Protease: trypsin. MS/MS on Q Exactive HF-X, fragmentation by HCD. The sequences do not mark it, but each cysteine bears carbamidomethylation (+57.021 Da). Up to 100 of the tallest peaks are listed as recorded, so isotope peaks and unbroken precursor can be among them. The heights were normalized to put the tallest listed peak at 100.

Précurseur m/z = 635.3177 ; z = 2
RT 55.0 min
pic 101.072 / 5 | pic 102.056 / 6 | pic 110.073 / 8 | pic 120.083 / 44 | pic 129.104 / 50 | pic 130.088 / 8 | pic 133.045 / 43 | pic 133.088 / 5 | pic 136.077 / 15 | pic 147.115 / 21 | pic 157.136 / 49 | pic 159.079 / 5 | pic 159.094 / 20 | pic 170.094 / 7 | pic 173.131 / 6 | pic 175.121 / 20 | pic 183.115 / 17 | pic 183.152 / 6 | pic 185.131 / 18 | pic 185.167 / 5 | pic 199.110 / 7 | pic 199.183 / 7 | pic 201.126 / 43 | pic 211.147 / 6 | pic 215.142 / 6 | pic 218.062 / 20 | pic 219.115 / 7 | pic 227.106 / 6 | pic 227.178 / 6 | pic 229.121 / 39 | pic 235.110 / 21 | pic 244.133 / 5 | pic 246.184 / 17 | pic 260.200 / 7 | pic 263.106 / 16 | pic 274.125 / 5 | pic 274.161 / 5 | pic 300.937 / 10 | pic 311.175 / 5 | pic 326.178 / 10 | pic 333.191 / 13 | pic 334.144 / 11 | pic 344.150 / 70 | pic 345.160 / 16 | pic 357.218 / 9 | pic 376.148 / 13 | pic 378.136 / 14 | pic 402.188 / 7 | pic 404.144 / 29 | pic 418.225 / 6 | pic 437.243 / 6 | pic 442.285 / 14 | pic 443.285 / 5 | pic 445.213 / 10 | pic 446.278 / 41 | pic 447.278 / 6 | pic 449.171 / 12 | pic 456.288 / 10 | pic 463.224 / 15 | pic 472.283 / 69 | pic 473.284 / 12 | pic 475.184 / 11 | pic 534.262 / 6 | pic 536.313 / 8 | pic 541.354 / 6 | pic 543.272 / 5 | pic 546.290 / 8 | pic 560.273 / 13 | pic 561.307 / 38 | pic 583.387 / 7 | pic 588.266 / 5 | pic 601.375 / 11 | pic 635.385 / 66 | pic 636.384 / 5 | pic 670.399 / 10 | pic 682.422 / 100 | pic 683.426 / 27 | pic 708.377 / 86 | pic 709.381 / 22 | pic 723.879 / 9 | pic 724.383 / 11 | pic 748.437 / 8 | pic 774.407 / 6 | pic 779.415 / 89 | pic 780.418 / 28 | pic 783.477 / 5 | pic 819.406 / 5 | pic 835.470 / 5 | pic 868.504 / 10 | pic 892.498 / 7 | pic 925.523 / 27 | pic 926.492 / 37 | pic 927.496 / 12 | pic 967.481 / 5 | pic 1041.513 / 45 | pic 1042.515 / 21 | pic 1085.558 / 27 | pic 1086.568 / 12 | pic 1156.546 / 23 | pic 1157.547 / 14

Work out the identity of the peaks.
175.121 = y1, 333.191 = y3, 446.278 = y4, 561.307 = y5, 708.377 = y6, 779.415 = y7, 926.492 = y8, 1041.513 = y9, 1156.546 = y10, 229.121 = b2, 344.150 = b3, 201.126 = a2, 334.144 = int. DFA, 378.136 = int. DDF, 449.171 = int. DDFA, 463.224 = int. FDLS, 120.083 = Imm-F, 447.278 = y4 isotope, 709.381 = y6 isotope, 780.418 = y7 isotope, 927.496 = y8 isotope, 1042.515 = y9 isotope, 1157.547 = y10 isotope

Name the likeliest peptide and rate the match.
LDDFAFDLSAR, confident, 99%